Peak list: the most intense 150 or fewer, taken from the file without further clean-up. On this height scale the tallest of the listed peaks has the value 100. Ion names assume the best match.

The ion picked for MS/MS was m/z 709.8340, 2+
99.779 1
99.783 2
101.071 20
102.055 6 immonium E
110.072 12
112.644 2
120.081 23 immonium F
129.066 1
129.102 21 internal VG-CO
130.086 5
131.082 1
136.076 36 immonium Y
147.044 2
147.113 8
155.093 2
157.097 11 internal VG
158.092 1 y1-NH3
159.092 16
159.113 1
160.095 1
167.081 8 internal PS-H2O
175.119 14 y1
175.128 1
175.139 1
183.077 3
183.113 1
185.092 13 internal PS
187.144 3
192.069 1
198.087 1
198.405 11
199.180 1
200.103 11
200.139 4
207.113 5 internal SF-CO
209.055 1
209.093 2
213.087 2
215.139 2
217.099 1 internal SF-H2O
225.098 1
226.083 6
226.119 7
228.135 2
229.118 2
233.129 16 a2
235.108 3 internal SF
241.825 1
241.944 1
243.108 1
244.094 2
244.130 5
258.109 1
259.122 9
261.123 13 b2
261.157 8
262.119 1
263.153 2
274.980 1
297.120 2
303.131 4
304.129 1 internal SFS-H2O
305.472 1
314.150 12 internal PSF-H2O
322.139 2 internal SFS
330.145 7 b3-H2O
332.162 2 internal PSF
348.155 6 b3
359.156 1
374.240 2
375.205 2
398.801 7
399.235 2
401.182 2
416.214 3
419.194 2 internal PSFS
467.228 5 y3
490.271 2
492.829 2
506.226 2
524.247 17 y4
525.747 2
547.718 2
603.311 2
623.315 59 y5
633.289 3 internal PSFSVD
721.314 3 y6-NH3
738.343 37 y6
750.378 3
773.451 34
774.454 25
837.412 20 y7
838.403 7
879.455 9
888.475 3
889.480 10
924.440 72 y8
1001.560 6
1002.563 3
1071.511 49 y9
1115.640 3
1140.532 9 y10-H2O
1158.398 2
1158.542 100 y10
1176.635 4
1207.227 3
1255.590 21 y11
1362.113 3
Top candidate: YPSFSVDVGYER
Certainty: 0.99
Close rivals: none
PTMs: none
Molecular formula: C65H91N15O21
Calculated monoisotopic mass: 1417.6514 Da
Cleavages seen: 10 of 11
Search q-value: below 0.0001
Protein match: Prolyl oligopeptidase (S09 family) (A0A3Q0KVF2)
Precursor neutral mass: 1417.653 Da
Likely also present: SSQLIDPSLSLTR [z=2] - b3 303.13, b4 416.21, y7 773.45, y8 888.48, y9 1001.56

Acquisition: Sample origin: Schistosoma mansoni. Peptides were generated by digestion with trypsin.